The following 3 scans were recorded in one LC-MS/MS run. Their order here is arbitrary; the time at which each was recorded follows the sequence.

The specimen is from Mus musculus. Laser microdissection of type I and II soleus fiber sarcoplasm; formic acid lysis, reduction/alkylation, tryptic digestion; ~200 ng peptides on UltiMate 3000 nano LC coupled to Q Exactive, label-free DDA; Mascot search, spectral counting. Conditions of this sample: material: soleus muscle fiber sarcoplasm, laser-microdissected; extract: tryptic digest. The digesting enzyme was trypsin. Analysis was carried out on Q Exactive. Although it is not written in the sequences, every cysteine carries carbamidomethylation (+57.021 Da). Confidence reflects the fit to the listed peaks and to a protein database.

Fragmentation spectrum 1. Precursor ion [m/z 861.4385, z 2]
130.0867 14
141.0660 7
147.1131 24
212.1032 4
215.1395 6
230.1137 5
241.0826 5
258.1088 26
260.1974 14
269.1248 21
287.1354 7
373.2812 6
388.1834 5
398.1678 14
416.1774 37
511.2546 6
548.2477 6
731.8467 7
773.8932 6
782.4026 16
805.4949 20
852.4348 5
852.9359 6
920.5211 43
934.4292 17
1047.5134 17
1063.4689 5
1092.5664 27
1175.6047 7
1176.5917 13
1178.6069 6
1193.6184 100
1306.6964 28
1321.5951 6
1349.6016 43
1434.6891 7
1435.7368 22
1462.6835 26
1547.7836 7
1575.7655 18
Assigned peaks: {"130.0867": "y1-NH3", "141.0660": "b2-H2O", "147.1131": "y1", "212.1032": "TQ-H2O internal", "215.1395": "IT internal", "230.1137": "TQ internal", "258.1088": "QE internal", "260.1974": "y2", "269.1248": "b3-H2O", "287.1354": "b3", "373.2812": "y3", "388.1834": "a4", "398.1678": "b4-H2O", "416.1774": "b4", "511.2546": "b5-H2O", "548.2477": "DRFE internal", "731.8467": "b13++", "773.8932": "y13-NH3++", "782.4026": "y13++", "805.4949": "y6", "852.4348": "parent-H2O++", "852.9359": "parent-H2O++ 13C", "920.5211": "y7", "1092.5664": "y9", "1175.6047": "y10-H2O", "1176.5917": "y10-NH3", "1193.6184": "y10", "1306.6964": "y11", "1321.5951": "a12", "1349.6016": "b12", "1434.6891": "a13", "1435.7368": "y12", "1462.6835": "b13", "1575.7655": "b14"}
Plausible peptides:
1) GTQEITGDDRFELIK | confident, 99%
Eluted at 55.5 min

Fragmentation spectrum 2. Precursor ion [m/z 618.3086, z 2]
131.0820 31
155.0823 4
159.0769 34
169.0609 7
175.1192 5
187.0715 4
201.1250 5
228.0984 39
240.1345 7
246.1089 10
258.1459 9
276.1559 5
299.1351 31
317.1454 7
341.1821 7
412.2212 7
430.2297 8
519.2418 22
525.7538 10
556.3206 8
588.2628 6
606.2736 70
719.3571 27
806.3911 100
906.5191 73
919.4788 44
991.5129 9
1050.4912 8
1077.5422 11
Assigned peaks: {"131.0820": "a2", "159.0769": "b2", "169.0609": "GE-H2O internal", "187.0715": "GE internal", "201.1250": "LS internal", "228.0984": "b3-H2O", "246.1089": "b3", "258.1459": "y2-H2O", "276.1559": "y2", "299.1351": "b4-H2O", "317.1454": "b4", "412.2212": "b5-H2O", "430.2297": "b5", "519.2418": "y5", "588.2628": "y6-H2O", "606.2736": "y6", "719.3571": "y7", "806.3911": "y8", "919.4788": "y9", "1077.5422": "y11"}
Plausible peptides:
1) SASALSISGGEEK | confident, 99%
Eluted at 33.8 min

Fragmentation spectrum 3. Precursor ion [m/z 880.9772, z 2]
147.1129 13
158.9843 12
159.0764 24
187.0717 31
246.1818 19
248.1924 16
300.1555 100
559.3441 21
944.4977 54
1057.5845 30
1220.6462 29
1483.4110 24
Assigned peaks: {"147.1129": "y1", "159.0764": "a2", "187.0717": "b2", "246.1818": "y2", "300.1555": "b3", "559.3441": "y5", "944.4977": "y8", "1057.5845": "y9", "1220.6462": "y10"}
Plausible peptides:
1) DALLQYLEQQALEVK | confident, 99%
Eluted at 100.9 min